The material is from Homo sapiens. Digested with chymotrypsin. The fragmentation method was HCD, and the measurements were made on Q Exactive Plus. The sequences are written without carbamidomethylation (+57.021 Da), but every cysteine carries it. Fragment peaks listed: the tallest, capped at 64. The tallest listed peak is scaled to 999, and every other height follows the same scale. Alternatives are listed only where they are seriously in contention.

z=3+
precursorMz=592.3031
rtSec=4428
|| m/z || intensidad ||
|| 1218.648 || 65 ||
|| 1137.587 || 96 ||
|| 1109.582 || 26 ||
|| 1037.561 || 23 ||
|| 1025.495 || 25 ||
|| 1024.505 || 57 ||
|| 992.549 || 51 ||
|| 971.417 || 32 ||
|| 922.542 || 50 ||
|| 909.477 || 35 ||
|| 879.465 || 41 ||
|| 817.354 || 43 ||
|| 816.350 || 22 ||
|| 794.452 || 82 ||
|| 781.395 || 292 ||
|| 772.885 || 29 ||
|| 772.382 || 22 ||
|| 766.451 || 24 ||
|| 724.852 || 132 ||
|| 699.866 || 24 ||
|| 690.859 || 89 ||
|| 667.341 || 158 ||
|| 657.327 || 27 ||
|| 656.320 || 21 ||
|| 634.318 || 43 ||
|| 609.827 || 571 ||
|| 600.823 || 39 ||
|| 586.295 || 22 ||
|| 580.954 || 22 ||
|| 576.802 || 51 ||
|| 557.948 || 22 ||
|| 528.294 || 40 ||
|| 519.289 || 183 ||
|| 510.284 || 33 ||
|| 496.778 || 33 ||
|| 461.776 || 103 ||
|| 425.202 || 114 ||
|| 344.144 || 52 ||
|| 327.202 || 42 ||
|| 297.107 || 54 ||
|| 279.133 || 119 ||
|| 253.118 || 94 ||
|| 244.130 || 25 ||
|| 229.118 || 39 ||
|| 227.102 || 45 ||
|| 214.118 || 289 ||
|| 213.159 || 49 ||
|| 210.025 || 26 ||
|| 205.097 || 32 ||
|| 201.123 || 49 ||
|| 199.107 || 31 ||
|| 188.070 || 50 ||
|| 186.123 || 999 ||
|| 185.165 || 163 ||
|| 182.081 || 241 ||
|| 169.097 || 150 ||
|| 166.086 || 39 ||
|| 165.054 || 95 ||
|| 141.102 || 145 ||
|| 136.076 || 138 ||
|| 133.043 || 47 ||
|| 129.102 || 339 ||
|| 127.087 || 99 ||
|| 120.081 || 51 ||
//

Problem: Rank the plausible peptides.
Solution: NVLDDPELRQGIKDY - 0.99

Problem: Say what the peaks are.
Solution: 136.076: immonium Y, 182.081: y1, 185.165: internal-VL-CO, 186.123: a2, 199.107: internal-PE-CO, 201.123: internal-LD-CO, 213.159: internal-VL, 214.118: b2, 227.102: internal-PE, 229.118: internal-LD, 244.130: internal-KD, 297.107: y2, 327.202: b3, 344.144: internal-LDD, 425.202: y3, 496.778: y8++, 586.295: p-H2O+++, 600.823: y10-H2O++, 609.827: y10++, 667.341: y11++, 724.852: y12++, 772.382: y13-H2O++, 772.885: y13-NH3++, 781.395: y13++, 879.465: y7, 992.549: y8, 1218.648: y10

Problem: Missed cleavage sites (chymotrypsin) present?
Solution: Uncut after L3 and L8; total 2.